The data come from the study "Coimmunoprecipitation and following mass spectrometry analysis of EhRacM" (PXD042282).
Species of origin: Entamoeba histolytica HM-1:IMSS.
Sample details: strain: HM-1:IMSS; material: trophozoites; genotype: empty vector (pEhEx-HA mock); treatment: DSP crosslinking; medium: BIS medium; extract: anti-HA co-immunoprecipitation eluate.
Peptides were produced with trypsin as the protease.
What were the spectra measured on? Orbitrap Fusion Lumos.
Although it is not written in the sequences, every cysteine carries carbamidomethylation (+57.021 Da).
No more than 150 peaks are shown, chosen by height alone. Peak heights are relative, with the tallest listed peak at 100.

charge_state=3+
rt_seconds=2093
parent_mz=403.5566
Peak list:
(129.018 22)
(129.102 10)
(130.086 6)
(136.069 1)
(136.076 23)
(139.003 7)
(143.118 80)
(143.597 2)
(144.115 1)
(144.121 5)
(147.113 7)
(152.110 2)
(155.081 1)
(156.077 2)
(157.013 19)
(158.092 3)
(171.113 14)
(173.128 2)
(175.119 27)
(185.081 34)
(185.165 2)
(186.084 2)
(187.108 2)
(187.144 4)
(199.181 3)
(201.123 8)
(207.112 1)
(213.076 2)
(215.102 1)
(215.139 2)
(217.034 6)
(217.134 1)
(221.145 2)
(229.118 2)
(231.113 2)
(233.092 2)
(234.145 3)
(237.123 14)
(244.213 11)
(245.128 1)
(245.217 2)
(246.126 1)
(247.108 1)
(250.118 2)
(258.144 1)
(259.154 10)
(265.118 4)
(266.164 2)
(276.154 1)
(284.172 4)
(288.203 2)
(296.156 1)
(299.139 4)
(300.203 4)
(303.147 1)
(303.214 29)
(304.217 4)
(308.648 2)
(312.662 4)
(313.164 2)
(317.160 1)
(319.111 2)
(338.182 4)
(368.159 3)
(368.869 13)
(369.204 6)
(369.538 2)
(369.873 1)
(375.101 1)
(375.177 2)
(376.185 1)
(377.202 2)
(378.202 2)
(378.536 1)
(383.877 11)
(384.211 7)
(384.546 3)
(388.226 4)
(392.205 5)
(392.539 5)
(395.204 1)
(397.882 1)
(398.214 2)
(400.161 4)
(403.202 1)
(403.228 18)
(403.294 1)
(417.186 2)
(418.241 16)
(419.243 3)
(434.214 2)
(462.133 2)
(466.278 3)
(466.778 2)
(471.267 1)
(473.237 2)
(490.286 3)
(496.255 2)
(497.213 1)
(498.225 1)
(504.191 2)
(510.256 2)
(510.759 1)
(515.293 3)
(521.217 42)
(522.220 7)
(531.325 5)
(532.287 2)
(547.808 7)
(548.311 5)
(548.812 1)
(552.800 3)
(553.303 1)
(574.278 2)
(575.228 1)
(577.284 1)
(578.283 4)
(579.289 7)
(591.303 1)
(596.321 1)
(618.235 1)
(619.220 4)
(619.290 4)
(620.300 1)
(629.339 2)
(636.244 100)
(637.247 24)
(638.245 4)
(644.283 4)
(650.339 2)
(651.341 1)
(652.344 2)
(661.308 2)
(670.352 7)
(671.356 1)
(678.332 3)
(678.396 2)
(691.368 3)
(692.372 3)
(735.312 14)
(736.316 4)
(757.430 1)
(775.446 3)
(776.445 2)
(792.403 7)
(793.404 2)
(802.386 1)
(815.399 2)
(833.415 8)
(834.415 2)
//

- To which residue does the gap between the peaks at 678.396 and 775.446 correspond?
  The step is 97.050; proline (P) has residue mass 97.053 and matches it.

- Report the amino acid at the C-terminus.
  Arginine, i.e. R.

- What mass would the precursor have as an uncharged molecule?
  1207.648 Da [(m/z − 1.00728) × 3].

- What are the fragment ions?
  303.214 y(2) | 175.119 y(1) | 136.076 Y immonium | 418.241 y(3) | 259.154 y(6)+++ | 547.808 y(8)++ | 531.325 y(4) | 548.311 y(8)++ isotope | 388.226 y(6)++ | 304.217 y(2) isotope | 466.278 y(7)++ | 158.092 y(1)-NH3 | 775.446 y(6) | 678.332 b(5) | 419.243 y(3) isotope | 250.118 a(2) | 661.308 b(5)-NH3 | 434.214 b(3) | 266.164 y(4)++ | 143.597 y(2)-NH3++ | 678.396 y(5) | 152.110 y(2)++ | 776.445 y(6) isotope | 417.186 b(3)-NH3 | 466.778 y(7)++ isotope | 398.214 prec-NH3+++ isotope | 650.339 a(5) | 397.882 prec-NH3+++ | 757.430 y(6)-H2O | 548.812 y(8)++ 2nd isotope | 651.341 a(5) isotope

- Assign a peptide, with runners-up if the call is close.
  NYRPFLDKR
Certainty: 0.99
Runners-up: none close